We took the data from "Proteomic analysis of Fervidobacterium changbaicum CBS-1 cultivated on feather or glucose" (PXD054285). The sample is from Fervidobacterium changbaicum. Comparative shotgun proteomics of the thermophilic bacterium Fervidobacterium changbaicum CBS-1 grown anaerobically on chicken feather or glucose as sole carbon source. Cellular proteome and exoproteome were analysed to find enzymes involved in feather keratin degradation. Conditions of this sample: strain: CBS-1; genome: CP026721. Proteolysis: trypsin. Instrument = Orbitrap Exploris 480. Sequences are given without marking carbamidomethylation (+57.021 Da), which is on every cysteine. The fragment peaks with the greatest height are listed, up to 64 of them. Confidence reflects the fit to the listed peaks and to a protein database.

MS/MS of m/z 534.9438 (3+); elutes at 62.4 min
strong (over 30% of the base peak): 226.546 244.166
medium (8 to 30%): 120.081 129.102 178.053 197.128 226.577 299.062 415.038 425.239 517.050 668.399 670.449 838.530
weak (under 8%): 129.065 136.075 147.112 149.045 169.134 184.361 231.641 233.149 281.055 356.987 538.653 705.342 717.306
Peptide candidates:
  AGFKWDTEPVIDPK | probable
Modified residues: none | Formula: C75H111N17O22 | Explained intensity: 35% | Bonds covered: 5 of 13 | Observed mass: 1601.810 Da | Stretches of unproven order: A1-G2, F3-D6, T7-E8, P9-D12
Annotated peaks: 147.112 [y1 +K], 244.166 [y2 +P], 668.399 [y6], 129.065 [b2 +AG], 705.342 [b6], 129.102 [y1-H2O], 425.239 [internal PVID], 120.081 [imm. F]